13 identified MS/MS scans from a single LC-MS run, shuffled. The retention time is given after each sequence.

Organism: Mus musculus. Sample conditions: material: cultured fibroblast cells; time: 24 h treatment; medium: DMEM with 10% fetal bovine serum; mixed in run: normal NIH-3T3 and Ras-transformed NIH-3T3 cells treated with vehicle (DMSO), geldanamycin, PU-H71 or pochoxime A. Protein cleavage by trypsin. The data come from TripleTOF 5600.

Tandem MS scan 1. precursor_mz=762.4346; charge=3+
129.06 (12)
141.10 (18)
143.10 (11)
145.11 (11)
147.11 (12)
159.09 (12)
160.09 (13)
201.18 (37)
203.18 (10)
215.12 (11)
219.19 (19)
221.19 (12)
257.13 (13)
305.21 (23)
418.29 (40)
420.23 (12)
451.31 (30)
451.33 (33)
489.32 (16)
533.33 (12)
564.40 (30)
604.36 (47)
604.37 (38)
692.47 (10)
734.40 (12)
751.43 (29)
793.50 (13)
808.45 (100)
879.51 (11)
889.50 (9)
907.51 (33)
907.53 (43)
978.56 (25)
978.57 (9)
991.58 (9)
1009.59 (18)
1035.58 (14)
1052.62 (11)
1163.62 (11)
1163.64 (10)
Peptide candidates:
#1 (+304.21)-LADFGVAGQLTDTQIK(+304.21), 99%
Labelled peaks:
int. AGQ	257.13
b1	418.29
y1	451.33
b2	489.32
y2	564.40
b3	604.36
y3	692.47
b4	751.43
y4	793.50
b5	808.45
b6-H2O	889.50
b6	907.51
b7	978.56
y6-H2O	991.58
y6	1009.59
b8	1035.58
b9	1163.64
Recorded at 42.9 min

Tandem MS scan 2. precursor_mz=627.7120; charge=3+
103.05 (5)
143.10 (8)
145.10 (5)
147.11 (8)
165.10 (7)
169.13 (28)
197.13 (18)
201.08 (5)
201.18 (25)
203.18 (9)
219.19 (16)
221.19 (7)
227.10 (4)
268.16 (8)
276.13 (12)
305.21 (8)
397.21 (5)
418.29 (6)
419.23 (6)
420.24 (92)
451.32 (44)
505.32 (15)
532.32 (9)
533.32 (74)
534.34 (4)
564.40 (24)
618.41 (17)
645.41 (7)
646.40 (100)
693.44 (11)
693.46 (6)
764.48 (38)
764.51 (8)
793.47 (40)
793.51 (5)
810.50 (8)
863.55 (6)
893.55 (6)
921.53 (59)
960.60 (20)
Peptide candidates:
#1 (+304.21)-DLLFQPVAELK(+304.21), 99%
Labelled peaks:
int. PV-CO	169.13
int. PV	197.13
int. AE	201.08
int. PVA	268.16
int. FQ	276.13
b1	420.24
y1	451.32
a2	505.32
b2	533.32
y2	564.40
a3	618.41
b3	646.40
y3	693.44
y4	764.48
b4	793.47
y5	863.55
b5	921.53
y6	960.60
Recorded at 43.1 min

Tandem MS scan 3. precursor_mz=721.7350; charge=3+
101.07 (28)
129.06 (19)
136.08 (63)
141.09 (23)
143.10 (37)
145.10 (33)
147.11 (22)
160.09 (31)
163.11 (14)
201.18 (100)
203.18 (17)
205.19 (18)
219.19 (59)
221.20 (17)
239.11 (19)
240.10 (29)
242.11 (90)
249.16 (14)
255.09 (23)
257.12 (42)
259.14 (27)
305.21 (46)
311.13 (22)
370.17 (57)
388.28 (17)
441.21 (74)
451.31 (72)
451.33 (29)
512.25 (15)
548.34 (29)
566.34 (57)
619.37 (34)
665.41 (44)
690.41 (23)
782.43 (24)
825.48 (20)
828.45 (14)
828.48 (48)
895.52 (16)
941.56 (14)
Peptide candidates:
#1 (+42.01)-AQQAADK(+304.21)YLYVDK(+304.21), 99%
Labelled peaks:
immonium Q	101.07
immonium Y	136.08
b2	242.11
int. QQ	257.12
b3	370.17
b4	441.21
y1	451.31
b5	512.25
y2-H2O	548.34
y2	566.34
y3	665.41
int. AADK(+304.21)	690.41
int. ADK(+304.21)Y	782.43
y4	828.48
y5	941.56
Recorded at 32.5 min

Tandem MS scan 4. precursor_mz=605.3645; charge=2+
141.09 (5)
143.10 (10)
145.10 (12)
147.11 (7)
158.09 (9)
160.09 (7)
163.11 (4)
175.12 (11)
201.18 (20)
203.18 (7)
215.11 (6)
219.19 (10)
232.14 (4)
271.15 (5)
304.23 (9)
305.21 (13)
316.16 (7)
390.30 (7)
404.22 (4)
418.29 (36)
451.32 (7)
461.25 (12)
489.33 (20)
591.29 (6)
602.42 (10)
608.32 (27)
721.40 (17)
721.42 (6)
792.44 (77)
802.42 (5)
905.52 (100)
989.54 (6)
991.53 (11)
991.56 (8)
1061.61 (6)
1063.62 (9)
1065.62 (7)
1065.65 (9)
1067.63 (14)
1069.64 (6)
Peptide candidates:
#1 (+304.21)-IAIFGATGR, 99%
Labelled peaks:
y1-NH3	158.09
y1	175.12
y2-NH3	215.11
y2	232.14
intact tag	305.21
y3-NH3	316.16
a1	390.30
y4	404.22
b1	418.29
y5	461.25
b2	489.33
y6-NH3	591.29
b3	602.42
y6	608.32
y7	721.40
y8	792.44
Recorded at 35.0 min

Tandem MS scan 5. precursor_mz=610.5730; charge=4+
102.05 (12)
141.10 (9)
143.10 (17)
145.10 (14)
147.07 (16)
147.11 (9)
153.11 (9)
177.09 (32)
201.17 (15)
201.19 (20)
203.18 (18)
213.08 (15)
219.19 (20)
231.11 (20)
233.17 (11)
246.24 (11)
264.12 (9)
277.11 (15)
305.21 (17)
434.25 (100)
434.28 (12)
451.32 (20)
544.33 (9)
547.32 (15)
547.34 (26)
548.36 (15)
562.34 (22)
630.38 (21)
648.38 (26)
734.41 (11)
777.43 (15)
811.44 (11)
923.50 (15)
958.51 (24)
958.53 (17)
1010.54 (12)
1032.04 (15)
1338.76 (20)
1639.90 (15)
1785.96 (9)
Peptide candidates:
#1 (+304.21)-ELTEEK(+304.21)ETAFEFLSSA, 99%
Labelled peaks:
immonium E	102.05
y2	177.09
b1	434.25
b2	547.34
b3-H2O	630.38
b3	648.38
b7^2	734.41
b4	777.43
b9-H2O^2	811.44
b11^2	958.51
b12^2	1032.04
b6	1338.76
b9	1639.90
Recorded at 50.0 min

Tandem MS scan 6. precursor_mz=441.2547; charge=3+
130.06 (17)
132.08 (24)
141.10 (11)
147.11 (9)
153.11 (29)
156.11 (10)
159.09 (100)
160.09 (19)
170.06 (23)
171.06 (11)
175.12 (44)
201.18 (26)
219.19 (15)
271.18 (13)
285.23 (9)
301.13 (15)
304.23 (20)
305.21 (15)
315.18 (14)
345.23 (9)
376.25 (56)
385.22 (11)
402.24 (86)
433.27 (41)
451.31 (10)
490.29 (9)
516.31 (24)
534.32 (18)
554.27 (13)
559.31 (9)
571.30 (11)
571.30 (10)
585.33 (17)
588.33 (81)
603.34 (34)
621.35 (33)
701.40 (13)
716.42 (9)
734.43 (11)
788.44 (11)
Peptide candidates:
#1 (+304.21)-AGTSLWGGLR, 99%
Labelled peaks:
immonium W	159.09
y1	175.12
y2-NH3	271.18
int. WGG	301.13
y3	345.23
b1	376.25
y4-NH3	385.22
y4	402.24
b2	433.27
b3-H2O	516.31
b3	534.32
y5-NH3	571.30
y5	588.33
b4-H2O	603.34
b4	621.35
y6	701.40
b5-H2O	716.42
b5	734.43
y7	788.44
Recorded at 33.5 min

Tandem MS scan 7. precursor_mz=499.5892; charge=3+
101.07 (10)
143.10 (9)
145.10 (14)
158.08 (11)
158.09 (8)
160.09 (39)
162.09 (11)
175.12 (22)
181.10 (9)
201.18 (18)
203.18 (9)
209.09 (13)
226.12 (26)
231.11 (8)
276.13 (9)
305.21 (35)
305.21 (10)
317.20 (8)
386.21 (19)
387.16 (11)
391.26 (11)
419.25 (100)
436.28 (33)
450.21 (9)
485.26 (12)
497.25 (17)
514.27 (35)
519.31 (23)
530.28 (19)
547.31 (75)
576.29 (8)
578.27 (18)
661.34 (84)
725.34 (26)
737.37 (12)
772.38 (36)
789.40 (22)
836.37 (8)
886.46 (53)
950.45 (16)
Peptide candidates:
#1 (+304.21)-NQPQFQQM(+15.99)R, 99%
Labelled peaks:
immonium Q	101.07
y1-NH3	158.09
y1	175.12
intact tag	305.21
y3-CH4SO	386.21
a1	391.26
b1	419.25
y3	450.21
y4-CH4SO	514.27
a2	519.31
b2-NH3	530.28
b2	547.31
y4	578.27
y5-CH4SO	661.34
y5	725.34
y6-CH4SO	789.40
y6-NH3	836.37
y7-CH4SO	886.46
y7	950.45
Recorded at 11.3 min

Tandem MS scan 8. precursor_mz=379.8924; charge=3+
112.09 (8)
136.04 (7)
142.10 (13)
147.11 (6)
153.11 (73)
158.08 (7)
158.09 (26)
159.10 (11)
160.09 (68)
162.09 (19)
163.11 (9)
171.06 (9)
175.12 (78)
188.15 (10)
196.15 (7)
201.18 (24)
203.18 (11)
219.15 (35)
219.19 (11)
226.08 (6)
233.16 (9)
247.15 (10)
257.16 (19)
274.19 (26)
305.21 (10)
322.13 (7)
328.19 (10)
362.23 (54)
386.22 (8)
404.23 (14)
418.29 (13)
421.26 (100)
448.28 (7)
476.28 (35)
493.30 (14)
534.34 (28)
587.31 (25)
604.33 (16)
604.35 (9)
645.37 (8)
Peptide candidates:
#1 (+304.21)-GNQIFVR, 99%
Labelled peaks:
immonium R-NH3	112.09
y1-NH3	158.09
y1	175.12
int. FV-CO	219.15
int. FV	247.15
y2-NH3	257.16
y2	274.19
intact tag	305.21
b1	362.23
y3-NH3	404.23
y3	421.26
a2	448.28
b2	476.28
y4	534.34
b3-NH3	587.31
b3	604.33
y5-NH3	645.37
Recorded at 19.3 min

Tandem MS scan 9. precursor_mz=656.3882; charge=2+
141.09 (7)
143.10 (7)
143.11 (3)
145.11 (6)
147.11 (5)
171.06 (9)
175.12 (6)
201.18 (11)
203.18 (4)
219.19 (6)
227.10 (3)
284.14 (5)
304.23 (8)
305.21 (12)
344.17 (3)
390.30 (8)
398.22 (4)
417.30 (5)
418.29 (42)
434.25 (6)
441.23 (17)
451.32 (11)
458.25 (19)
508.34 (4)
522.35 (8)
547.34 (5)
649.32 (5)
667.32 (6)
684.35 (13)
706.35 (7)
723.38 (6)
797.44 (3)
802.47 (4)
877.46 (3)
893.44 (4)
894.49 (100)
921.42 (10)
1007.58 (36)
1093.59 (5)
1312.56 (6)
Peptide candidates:
#1 (+304.21)-LPLPEPWR, 99%
Labelled peaks:
y1	175.12
int. PE	227.10
int. PW	284.14
y2-NH3	344.17
a1	390.30
b1	418.29
y3-NH3	441.23
y3	458.25
y5-NH3	667.32
y5	684.35
y6	797.44
y7-NH3	877.46
y7	894.49
Recorded at 40.3 min

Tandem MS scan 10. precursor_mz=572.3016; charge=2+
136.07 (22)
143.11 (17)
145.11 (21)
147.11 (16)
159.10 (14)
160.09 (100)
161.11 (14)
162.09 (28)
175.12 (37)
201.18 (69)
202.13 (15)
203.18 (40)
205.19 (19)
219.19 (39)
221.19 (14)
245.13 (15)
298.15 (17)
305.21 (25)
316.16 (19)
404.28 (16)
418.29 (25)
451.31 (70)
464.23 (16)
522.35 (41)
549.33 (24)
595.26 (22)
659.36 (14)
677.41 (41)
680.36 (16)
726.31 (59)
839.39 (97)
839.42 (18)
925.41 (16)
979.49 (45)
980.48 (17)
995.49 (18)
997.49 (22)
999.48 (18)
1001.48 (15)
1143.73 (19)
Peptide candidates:
#1 (+304.21)-IMMMGTR, 95%
Labelled peaks:
y1	175.12
intact tag	305.21
y3-NH3	316.16
b1	418.29
y4	464.23
b2	549.33
y5	595.26
b3	680.36
y6	726.31
Recorded at 27.1 min

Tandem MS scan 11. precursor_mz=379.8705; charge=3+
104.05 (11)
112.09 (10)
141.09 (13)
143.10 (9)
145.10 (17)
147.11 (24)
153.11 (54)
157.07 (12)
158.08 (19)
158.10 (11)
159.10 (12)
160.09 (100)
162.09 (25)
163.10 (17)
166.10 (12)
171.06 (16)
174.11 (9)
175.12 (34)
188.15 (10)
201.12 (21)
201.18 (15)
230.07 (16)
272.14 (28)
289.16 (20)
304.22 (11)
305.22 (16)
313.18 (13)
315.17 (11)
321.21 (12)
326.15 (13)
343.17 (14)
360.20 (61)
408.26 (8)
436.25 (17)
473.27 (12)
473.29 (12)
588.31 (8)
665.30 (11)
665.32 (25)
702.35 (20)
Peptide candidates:
#1 (+304.21)-MGGDIANR, 99%
Labelled peaks:
immonium M	104.05
immonium R-NH3	112.09
int. GGD	230.07
y2	289.16
y3-NH3	343.17
y3	360.20
a1	408.26
b1	436.25
y5	588.31
b4	665.32
y7	702.35
Recorded at 13.6 min

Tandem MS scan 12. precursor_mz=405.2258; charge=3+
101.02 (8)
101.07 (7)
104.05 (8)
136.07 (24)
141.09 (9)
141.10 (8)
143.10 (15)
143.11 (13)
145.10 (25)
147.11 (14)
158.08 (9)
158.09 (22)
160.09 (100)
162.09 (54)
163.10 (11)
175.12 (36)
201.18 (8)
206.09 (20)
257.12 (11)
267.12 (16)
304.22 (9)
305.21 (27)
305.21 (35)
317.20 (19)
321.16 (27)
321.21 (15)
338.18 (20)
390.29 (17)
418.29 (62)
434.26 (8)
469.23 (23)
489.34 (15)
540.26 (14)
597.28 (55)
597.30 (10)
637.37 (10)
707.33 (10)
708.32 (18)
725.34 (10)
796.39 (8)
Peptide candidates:
#1 (+304.21)-IAQGAMYR, 99%
Labelled peaks:
immonium Q	101.07
immonium M	104.05
immonium Y	136.07
y1-NH3	158.09
y1	175.12
y2-NH3	321.16
y2	338.18
a1	390.29
b1	418.29
y3	469.23
b2	489.34
y4	540.26
y5	597.28
y6-NH3	708.32
y6	725.34
y7	796.39
Recorded at 20.1 min

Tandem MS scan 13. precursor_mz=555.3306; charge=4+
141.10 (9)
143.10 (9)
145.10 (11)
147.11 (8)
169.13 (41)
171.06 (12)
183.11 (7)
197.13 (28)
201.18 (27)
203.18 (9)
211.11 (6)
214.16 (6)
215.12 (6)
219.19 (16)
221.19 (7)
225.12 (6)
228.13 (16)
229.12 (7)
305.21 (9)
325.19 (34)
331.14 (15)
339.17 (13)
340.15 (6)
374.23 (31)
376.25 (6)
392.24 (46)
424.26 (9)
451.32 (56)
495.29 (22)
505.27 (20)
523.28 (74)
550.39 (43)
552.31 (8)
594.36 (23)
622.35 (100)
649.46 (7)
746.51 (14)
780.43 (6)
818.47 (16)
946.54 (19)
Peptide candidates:
#1 (+304.21)-SMVPVQVQLDAPVVK(+304.21), 99%
Labelled peaks:
int. VP-CO	169.13
int. VP	197.13
int. VQ	228.13
int. LD	229.12
intact tag	305.21
int. PVQ	325.19
b1	392.24
int. VPVQ	424.26
y1	451.32
a2	495.29
b2-H2O	505.27
b2	523.28
y2	550.39
int. PVQVQ	552.31
a3	594.36
b3	622.35
y3	649.46
y4	746.51
b5	818.47
b6	946.54
Recorded at 37.7 min